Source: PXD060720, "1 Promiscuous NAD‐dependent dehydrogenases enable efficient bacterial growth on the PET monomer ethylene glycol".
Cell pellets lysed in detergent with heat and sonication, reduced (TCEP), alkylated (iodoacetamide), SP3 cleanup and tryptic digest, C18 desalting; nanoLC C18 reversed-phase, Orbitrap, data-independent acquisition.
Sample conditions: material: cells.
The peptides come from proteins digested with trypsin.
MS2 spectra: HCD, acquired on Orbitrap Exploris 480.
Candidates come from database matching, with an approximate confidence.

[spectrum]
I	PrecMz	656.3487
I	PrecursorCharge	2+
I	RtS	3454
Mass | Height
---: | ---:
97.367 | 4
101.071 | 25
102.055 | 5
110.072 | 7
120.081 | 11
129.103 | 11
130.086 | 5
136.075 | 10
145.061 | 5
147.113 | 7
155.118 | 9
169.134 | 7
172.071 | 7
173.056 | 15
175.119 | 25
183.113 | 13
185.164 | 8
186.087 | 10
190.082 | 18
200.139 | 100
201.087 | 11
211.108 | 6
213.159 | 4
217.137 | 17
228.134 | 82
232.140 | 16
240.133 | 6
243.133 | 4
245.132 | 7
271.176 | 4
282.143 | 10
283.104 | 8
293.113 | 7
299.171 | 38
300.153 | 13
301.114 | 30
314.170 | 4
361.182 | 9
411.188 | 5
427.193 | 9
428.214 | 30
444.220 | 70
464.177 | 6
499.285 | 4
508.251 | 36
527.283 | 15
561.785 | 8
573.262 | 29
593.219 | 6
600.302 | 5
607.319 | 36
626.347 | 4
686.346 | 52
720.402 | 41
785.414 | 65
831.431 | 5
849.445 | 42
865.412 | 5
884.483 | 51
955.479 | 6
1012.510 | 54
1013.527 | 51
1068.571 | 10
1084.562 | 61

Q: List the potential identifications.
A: NLAEVVLEPGDR (prob. 99%)

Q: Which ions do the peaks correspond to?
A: 102.055 -> immonium E, 175.119 -> y1+, 185.164 -> internal VL-CO, 200.139 -> a2+, 201.087 -> internal AE, 211.108 -> b2-NH3+, 213.159 -> internal VL, 228.134 -> b2+, 243.133 -> internal LE, 271.176 -> a3+, 282.143 -> b3-NH3+, 299.171 -> b3+, 300.153 -> internal AEV, 314.170 -> internal LAE, 411.188 -> b4-NH3+, 427.193 -> y4-NH3+, 428.214 -> b4+, 444.220 -> y4+, 499.285 -> a5+, 527.283 -> b5+, 573.262 -> y5+, 626.347 -> b6+, 686.346 -> y6+, 785.414 -> y7+, 884.483 -> y8+, 1013.527 -> y9+, 1084.562 -> y10+
Probable co-eluting peptide: DGQYELVFEGR, 2+, precursor 656.81. Ions: 173.056 -> b2+, 232.140 -> y2+, 301.114 -> b3+, 361.182 -> y3+, 464.177 -> b4+, 508.251 -> y4+, 593.219 -> b5+, 607.319 -> y5+, 720.402 -> y6+, 849.445 -> y7+, 1012.510 -> y8+